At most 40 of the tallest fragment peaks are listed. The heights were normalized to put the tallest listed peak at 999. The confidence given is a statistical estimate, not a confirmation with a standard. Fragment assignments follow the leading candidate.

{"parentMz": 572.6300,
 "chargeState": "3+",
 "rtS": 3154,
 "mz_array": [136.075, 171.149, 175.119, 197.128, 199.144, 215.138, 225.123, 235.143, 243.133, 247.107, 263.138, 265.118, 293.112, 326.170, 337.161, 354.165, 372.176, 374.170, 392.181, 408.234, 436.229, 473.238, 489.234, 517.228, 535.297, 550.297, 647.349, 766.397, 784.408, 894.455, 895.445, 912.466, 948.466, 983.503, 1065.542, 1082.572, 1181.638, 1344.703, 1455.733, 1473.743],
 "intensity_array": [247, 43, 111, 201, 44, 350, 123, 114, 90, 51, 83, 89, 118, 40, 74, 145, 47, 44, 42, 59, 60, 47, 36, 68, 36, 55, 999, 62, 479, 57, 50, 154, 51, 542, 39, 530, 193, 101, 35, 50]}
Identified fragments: 136.08 -> immonium Y | 171.15 -> int VV-CO | 175.12 -> y1 | 199.14 -> int VV | 215.14 -> a2 | 225.12 -> b2-H2O | 235.14 -> int YV-CO | 243.13 -> b2 | 263.14 -> int YV | 265.12 -> int EY-CO | 293.11 -> int EY | 337.16 -> int AQH | 354.17 -> b3-H2O | 372.18 -> b3 | 374.17 -> int EYV-H2O | 392.18 -> int EYV | 436.23 -> int VAQH | 473.24 -> int PFLD | 517.23 -> b4-H2O | 550.30 -> y4 | 647.35 -> y5 | 766.40 -> y6-H2O | 784.41 -> y6 | 894.46 -> y7-H2O | 895.45 -> y7-NH3 | 912.47 -> y7 | 983.50 -> y8 | 1065.54 -> y9-NH3 | 1082.57 -> y9 | 1181.64 -> y10 | 1344.70 -> y11 | 1455.73 -> y12-H2O | 1473.74 -> y12
Proposed sequence: ELEYVVAQHPFLDR
ID confidence: firm, 99%
Chemical formula: C79H118N20O23 | Precursor error: +0.2 ppm | Cleavages seen: 10 of 13 | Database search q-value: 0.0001 | Precursor neutral mass: 1714.868 Da

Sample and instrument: organism=Staphylococcus aureus. Experimental condition: extract: insoluble protein fraction, trypsin digest. The enzyme used for digestion was trypsin. Analysis was carried out on Q Exactive.